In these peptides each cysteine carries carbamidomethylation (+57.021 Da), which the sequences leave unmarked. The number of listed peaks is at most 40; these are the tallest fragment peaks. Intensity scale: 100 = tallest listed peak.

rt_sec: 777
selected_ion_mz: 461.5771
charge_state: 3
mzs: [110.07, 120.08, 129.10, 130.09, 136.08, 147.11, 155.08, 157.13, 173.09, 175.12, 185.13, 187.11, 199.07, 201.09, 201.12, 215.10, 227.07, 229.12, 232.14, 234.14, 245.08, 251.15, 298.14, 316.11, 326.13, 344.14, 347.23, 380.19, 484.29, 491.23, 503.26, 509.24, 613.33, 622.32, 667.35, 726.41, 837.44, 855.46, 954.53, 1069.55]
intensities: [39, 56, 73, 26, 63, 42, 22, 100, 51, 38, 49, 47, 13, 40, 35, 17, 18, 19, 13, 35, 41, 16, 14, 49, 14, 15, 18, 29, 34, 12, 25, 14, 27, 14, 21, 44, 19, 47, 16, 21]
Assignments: y1 +K at 147.11, y2 +S at 234.14, y3 +I at 347.23, y4 +H at 484.29, y5 +E at 613.33, y6 +L at 726.41, y7 +E at 855.46, y8 +V at 954.53, y9 +D at 1069.55, b2 +LA at 185.13, y1-18 at 129.10, y1-17 at 130.09, y7-18 at 837.44, a2 at 157.13, internal-AE-28 at 173.09, internal-DV-28 at 187.11, internal-AE at 201.09, internal-IS at 201.12, internal-DV at 215.10, internal-ED-18 at 227.07, internal-VE at 229.12, internal-ED at 245.08, internal-HI at 251.15, internal-AED at 316.11, internal-EDV-18 at 326.13, internal-EDV at 344.14, internal-LEH at 380.19, internal-ELEH at 509.24, immonium H at 110.07
Ranked matches:
* LAEDVELEHISK, probability 99%
Monoisotopic mass: 1381.7089 Da | Precursor mass error: +0.4 ppm | Explained intensity: 77% | Bond coverage: 10 of 11 | Measured neutral mass: 1381.709 Da | Stretches of unproven order: L1-A2

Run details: Organism(s): Brachypodium distachyon. Sample conditions: material: leaf; health: healthy; extract: co-immunoprecipitation eluate, in-gel trypsin digest. Digestion of the proteins employed trypsin. The measurements used Q Exactive HF as the mass spectrometer and HCD for fragmentation.